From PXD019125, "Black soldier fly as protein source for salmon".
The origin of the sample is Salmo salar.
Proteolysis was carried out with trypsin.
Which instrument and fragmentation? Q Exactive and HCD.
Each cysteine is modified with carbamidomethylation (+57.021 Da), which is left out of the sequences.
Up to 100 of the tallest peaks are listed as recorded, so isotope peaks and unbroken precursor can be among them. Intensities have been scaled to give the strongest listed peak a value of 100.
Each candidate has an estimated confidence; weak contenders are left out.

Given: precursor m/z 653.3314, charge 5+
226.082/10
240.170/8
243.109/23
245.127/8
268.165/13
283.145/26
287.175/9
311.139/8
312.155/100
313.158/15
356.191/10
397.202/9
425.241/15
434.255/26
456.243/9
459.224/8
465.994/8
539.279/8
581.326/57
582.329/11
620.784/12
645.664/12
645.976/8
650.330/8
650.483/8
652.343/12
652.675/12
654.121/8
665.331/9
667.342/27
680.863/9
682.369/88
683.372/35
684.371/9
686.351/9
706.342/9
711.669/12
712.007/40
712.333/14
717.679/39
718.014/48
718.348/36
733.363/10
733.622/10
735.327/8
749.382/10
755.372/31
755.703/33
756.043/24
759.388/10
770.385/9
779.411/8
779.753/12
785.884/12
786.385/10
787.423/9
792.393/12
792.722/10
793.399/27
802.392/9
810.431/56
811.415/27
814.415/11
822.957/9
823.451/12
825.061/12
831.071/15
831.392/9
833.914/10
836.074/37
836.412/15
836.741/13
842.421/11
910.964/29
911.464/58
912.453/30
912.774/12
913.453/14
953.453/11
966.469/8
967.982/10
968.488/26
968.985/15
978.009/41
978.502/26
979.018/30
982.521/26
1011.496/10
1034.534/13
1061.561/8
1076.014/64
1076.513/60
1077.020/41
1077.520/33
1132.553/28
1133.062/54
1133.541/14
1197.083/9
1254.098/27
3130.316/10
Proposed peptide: ALFPVDINQ[Deamidated]LSENHLRSESEATQTFMKR (0.35); alternatively ALFPVDINQLSENHLRSESEATQTFMKR picked at isotope +1 (0.30); alternatively ALFPVDIN[Deamidated]QLSENHLRSESEATQTFMKR (0.30)
Protein's organism: Salmo salar
Measured neutral mass: 3261.621 Da
Peak assignments (best match):
434.255,y3
581.326,y4
682.369,y5
810.431,y6
911.464,y7
456.243,y7++
982.521,y8
785.884,y13++
842.421,y14++
910.964,y15++
967.982,y16++
645.664,y16+++
1076.014,y18++
717.679,y18+++
1132.553,y19++
755.372,y19+++
1197.083,y20++
1254.098,y21++
912.453,y23+++
968.488,b17++
665.331,y5-NH3
793.399,y6-NH3
397.202,y6-NH3++
833.914,y14-NH3++
245.127,internal FP
312.155,internal PVD
425.241,internal PVDI
459.224,internal FPVD
539.279,internal PVDIN
313.158,internal PVD isotope
582.329,y4 isotope
683.372,y5 isotope
684.371,y5 2nd isotope
718.014,y18+++ isotope
718.348,y18+++ 2nd isotope
755.703,y19+++ isotope
756.043,y19+++ 2nd isotope
786.385,y13++ isotope
968.985,b17++ isotope
1076.513,y18++ isotope
1077.020,y18++ 2nd isotope
1077.520,y18++ 3rd isotope
1133.062,y19++ isotope